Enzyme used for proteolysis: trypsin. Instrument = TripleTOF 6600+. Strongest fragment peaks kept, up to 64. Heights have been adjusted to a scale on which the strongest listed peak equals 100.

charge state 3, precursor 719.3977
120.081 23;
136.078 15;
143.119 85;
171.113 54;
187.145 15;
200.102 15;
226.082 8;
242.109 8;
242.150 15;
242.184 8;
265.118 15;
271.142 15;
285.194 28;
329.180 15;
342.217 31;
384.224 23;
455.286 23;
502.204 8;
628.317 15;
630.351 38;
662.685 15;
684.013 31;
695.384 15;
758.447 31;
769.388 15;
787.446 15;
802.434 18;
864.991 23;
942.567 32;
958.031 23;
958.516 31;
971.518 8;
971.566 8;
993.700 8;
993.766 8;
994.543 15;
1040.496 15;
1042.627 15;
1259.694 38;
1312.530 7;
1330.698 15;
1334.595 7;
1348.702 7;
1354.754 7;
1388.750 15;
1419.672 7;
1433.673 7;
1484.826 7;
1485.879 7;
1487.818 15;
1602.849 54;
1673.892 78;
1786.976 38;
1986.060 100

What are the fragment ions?
y5 630.35 | y6 +K 758.45 | y8 +AL 942.57 | y11 +SMV 1259.69 | y12 +E 1388.75 | y13 +V 1487.82 | y14 +D 1602.85 | y15 +A 1673.89 | y16 +L 1786.98 | y18(2+) +GA 958.03 | y19 +A 1986.06 | b2 +AV 171.11 | b3 +A 242.15 | a2 143.12 | int AGA 200.10 | int LK 242.18

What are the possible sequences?
1. AVAGALADVESMVALKDLINR (confidence 99%)

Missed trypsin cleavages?
Missed cleavages: 1; C-terminal to K16.